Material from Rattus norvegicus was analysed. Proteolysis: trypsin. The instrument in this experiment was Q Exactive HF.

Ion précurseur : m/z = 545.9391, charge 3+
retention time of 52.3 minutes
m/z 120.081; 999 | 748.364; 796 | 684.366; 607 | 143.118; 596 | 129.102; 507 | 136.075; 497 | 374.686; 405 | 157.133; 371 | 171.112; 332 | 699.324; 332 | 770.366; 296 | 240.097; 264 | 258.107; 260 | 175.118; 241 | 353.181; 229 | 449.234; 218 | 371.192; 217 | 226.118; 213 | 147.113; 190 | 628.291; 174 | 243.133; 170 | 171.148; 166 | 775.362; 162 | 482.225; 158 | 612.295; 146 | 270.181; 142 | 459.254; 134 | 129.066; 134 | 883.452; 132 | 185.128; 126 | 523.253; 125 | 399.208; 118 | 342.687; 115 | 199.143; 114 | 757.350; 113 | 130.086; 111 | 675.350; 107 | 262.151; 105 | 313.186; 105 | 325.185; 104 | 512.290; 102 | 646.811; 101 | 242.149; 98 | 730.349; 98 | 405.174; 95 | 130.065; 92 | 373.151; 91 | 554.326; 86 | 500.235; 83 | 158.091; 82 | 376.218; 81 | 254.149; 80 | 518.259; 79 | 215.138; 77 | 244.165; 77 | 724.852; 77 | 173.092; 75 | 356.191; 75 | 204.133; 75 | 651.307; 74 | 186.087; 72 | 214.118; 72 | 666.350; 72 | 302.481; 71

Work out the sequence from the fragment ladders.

The 3+ precursor ion, m/z 545.9391, has neutral mass 1634.795 Da.

For the y series, read from the C-terminus and start from water plus a proton (19.018):
y1 147.113: +128.095 = K
y2 204.133: +57.020 = G
y4 376.218: +172.085 = a gap that may be A + T (this step gives no order)
y5 523.253: +147.035 = M(+15.99)
y6 651.307: +128.054 = Q
y7 748.364: +97.057 = P
From the last y ion to the intact peptide (MH+): 887.44 = a gap (residues unknown)

b ladder from the N-terminus, baseline proton = 1.007:
b2 258.107: +257.100 = a gap that may be A + W, or E + Q (this step gives no order)
b3 371.192: +113.085 = L/I
b4 500.235: +129.043 = E
b5 628.291: +128.056 = Q
b6 775.362: +147.071 = F

Given the precursor mass, the b ion at 775.362 and the y ion at 748.364 break bonds that are 113.08 apart: L/I

Result: <gap 257.100>LEQFLPQM[Oxidation]<gap 172.085>GK, incomplete where a mass is shown. Each L may be isoleucine.

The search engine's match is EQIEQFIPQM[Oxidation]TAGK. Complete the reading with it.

The gap of 257.100 is EQ, calculated 257.101.
The gap of 172.085 is TA, calculated 172.085.
Peptide mass: 1634.797 Da (calculated).

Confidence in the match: secure
Explained peaks:
147.11 → y1
204.13 → y2
376.22 → y4
523.25 → y5
651.31 → y6
748.36 → y7
374.69 → y7²⁺
258.11 → b2
371.19 → b3
500.24 → b4
628.29 → b5
775.36 → b6
129.10 → y1-H2O
130.09 → y1-NH3
459.25 → y5-CH4SO
684.37 → y7-CH4SO
730.35 → y7-H2O
342.69 → y7-CH4SO²⁺
240.10 → b2-H2O
353.18 → b3-H2O
482.23 → b4-H2O
757.35 → b6-H2O
373.15 → PQM[Oxidation] internal
405.17 → EQF internal
518.26 → IEQF internal
120.08 → immonium F
Probable co-eluting peptide: AVVVNAAQLASYSQSK, charge 3, m/z 545.96; its peaks: b2 171.11, b3 270.18, y4 449.23, b6 554.33, y5 612.30, y6 699.32, y7 770.37, y8 883.45